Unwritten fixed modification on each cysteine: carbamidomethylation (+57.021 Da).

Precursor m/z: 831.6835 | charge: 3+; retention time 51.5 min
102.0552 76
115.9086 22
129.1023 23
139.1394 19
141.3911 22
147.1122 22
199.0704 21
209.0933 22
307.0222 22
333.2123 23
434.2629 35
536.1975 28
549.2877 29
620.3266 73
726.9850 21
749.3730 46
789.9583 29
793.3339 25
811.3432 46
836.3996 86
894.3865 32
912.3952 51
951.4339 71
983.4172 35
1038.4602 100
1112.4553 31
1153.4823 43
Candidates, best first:
#1 [Glu->pyro-Glu]-EPESEKETAENNDSDSEADTSVK - 70%
Measured neutral mass: 2492.029 Da
Peaks accounted for:
* 147.11 = y1+ +K
* 333.21 = y3+ +SV
* 434.26 = y4+ +T
* 549.29 = y5+ +D
* 620.33 = y6+ +A
* 749.37 = y7+ +E
* 836.40 = y8+ +S
* 951.43 = y9+ +D
* 1038.46 = y10+ +S
* 1153.48 = y11+ +D
* 209.09 = b2+ +[Glu->pyro-Glu]-EP
* 811.34 = b7+
* 912.40 = b8+ +T
* 983.42 = b9+ +A
* 1112.46 = b10+ +E
* 129.10 = y1-H2O+
* 536.20 = b5-H2O+
* 793.33 = b7-H2O+
* 894.39 = b8-H2O+
* 102.06 = Imm-E

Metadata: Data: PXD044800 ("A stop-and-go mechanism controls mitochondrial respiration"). The sample comes from Saccharomyces cerevisiae. Sample details: material: mitochondria. Enzymatic digestion was performed using trypsin. Instrument used: Orbitrap Exploris 480.